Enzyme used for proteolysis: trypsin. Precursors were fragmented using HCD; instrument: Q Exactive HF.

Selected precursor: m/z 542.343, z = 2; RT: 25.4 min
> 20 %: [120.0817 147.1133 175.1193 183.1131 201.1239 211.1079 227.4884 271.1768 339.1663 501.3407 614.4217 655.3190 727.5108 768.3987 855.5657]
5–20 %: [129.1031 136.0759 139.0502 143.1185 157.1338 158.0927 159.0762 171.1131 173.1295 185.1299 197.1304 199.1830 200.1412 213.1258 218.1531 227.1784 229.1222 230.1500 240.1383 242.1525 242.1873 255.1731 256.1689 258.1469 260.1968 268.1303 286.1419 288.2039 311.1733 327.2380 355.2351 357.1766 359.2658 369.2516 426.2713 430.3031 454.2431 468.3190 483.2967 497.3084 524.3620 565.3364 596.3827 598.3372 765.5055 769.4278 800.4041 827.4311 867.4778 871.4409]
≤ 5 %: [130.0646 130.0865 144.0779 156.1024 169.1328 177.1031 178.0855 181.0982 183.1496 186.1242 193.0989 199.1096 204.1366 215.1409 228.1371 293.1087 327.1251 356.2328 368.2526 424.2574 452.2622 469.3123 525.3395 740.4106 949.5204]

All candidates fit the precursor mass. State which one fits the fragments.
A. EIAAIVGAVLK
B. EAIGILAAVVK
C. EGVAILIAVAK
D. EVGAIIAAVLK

Answer: D (EVGAIIAAVLK).

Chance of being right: 99%
Ion assignments: y1 at 147.1133; y2 at 260.1968; y3 at 359.2658; y4 at 430.3031; y5 at 501.3407; y6 at 614.4217; y7 at 727.5108; y9 at 855.5657; b2 at 229.1222; b3 at 286.1419; b4 at 357.1766; y1-H2O at 129.1031; y1-NH3 at 130.0865; y2-H2O at 242.1873; y10-NH3++ at 469.3123; b2-H2O at 211.1079; b3-H2O at 268.1303; b4-H2O at 339.1663; b6-H2O at 565.3364; a2 at 201.1239; a3 at 258.1469; int. GAI at 242.1525; int. GAII at 355.2351; int. AIIA at 369.2516